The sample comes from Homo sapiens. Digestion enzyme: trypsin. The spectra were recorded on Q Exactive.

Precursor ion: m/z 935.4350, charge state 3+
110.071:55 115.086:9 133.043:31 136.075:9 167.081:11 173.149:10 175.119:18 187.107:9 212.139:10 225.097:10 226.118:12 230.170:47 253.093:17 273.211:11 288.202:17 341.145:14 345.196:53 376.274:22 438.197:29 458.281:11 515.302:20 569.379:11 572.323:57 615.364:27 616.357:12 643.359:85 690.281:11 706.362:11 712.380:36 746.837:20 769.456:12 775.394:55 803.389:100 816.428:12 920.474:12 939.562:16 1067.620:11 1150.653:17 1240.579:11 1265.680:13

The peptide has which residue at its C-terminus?
Leucine or isoleucine, written L/I.

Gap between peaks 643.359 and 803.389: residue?
A gap of 160.030 fits cysteine (C) with carbamidomethylation, residue mass 160.031.

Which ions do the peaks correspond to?
345.196 [b1 +[+229.1629]-D], 458.281 [b2 +L], 515.302 [b3 +G], 572.323 [b4 +G], 643.359 [b5 +A], 803.389 [b6 +C[+57.0215]], 1240.579 [b10], 746.837 [b12^2 +HD], 569.379 [y5-H3PO4], 769.456 [y7-H3PO4], 939.562 [y9-H3PO4], 1067.620 [y10-H3PO4], 615.364 [a5], 775.394 [a6], 225.097 [int. DH-CO], 226.118 [int. PQ], 253.093 [int. DH], 341.145 [int. PQD], 438.197 [int. PPQD], 690.281 [int. PPQDHD], 110.071 [Imm-H], 133.043 [Imm-C(cam)], 230.170 [intact tag]

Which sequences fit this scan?
[+229.1629]-DLGGAC[+57.0215]PPQDHDM[+15.9949]QGLAERIS[+79.9663]VL - firm

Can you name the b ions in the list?
b1, b2, b3, b4, b5, b6, b10 and b12.

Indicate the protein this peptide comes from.
Serine/threonine-protein kinase D2 (PRKD2, Q9BZL6), residues 856 to 878.